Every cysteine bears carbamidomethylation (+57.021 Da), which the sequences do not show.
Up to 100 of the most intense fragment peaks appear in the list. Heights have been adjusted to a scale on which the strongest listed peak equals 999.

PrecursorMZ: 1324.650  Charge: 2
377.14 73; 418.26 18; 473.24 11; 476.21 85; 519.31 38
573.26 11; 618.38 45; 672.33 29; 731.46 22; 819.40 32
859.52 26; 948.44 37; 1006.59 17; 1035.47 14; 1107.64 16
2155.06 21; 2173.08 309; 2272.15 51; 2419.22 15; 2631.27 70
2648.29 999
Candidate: NDFVPVFESSSNSMTFQIVTGLTK
Est. probability: 99%
Theoretical neutral mass: 2647.2840 Da
Bonds covered: 15 of 23
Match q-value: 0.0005
Protein match: CUB and zona pellucida-like domain-containing protein 1 (Cuzd1, P70412)
Residues: 110-133
Taxon: Mus musculus
Observed mass: 2647.285 Da
Peaks accounted for: 2648.29 p; 2173.08 y20; 476.21 b4; 377.14 b3; 2272.15 y21; 618.38 y6; 519.31 y5; 948.44 b8; 819.40 b7; 672.33 b6; 859.52 y8; 731.46 y7; 2155.06 y20-H2O; 418.26 y4; 1006.59 y9; 1107.64 y10; 2419.22 y22; 1035.47 b9; 573.26 b5; 473.24 int. PVFE

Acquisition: Organism of origin: Mus musculus. The sample: material: sperm from caudal epididymis; time: 8 weeks old; multiplexed genotypes: Tmem232 knockout and wild type. The proteins were cleaved with trypsin. Run on timsTOF Pro. Processing: isotope clusters collapsed and converted to charge 1; other peaks left as measured.